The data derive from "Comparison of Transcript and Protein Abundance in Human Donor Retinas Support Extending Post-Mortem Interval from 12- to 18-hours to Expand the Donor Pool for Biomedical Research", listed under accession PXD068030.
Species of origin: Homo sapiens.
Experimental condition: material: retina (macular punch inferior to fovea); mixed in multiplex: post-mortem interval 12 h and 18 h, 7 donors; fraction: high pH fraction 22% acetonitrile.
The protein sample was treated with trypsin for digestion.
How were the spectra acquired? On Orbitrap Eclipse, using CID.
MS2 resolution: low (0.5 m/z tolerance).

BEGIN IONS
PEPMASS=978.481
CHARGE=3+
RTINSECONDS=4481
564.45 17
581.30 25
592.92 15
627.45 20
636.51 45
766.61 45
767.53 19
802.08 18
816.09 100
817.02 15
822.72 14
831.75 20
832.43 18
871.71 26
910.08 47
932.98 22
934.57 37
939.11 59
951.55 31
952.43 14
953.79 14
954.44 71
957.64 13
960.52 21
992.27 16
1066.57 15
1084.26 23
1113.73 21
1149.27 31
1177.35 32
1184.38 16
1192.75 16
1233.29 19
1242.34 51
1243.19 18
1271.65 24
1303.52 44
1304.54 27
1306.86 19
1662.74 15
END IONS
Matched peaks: 564.45 b7++, 592.92 b8++, 636.51 b9++, 766.61 b11++ or b18+++, 816.09 b12++, 831.75 y15++, 871.71 b21+++, 910.08 b22+++, 939.11 b23+++, 1084.26 y20++, 1113.73 b17++, 1149.27 b18++, 1192.75 b19++, 1233.29 b20-H2O++, 1242.34 b20++, 1271.65 b9+, 1303.52 y12+, 1304.54 y12+ 13C, 1306.86 b21++, 1662.74 y15+
Interpretation: [+304.2071]-HIIVAC[+57.0215]EGSPYVPVHFDASVEDST
Certainty: 0.90
Next best: none found
PTMs: a TMTpro tag on the N-terminus and carbamidomethylation on C6; Chemical formula: C124[13C]7H198N30[15N]2O42S; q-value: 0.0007; Protein match: Ribonuclease pancreatic (RNASE1, P07998); Location: 133-156; Taxon: Homo sapiens; Residues the ladder does not order: H1-V4, A5-E7, P10-V12, P13-D17